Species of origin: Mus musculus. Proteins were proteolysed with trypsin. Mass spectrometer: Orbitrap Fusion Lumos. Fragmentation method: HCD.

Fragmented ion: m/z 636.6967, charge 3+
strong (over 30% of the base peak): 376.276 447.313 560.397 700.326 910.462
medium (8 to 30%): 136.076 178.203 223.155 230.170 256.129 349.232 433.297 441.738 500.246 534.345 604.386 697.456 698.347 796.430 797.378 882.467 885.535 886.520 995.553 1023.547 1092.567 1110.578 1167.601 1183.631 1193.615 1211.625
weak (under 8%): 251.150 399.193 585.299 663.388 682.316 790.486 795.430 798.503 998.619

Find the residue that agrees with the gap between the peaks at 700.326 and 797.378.
Gap: 97.052 | Match: proline (P) | Residue mass: 97.053

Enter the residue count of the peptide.
15 residues in total.

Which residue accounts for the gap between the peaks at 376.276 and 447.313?
The gap amounts to 71.037; the matching residue is alanine (A) at residue mass 71.037.

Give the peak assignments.
- y1+ +K[+229.1629], 376.276
- y2+ +A, 447.313
- y3+ +L, 560.397
- y4+ +H, 697.456
- y4++, 349.232
- y5+ +T, 798.503
- y6+ +S, 885.535
- y7+ +I, 998.619
- b5+, 585.299
- b6+ +D, 700.326
- b7+ +P, 797.378
- b7++, 399.193
- b8+ +I, 910.462
- b9+ +I, 1023.547
- b10+ +S, 1110.578
- b11+ +T, 1211.625
- b6-H2O+, 682.316
- b10-H2O+, 1092.567
- b11-H2O+, 1193.615
- a8+, 882.467
- a9+, 995.553
- a11+, 1183.631
- HL-CO internal, 223.155
- HL internal, 251.150
- LRDD internal, 500.246
- cleaved tag, 230.170

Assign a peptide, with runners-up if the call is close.
  AELRDDPIISTHLAK[+229.1629] 99%

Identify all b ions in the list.
b5, b6, b7, b8, b9, b10 and b11.

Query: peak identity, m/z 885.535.
The peak at m/z 885.535 is y6+: the last 6 residues (STHLAK), charge 1+.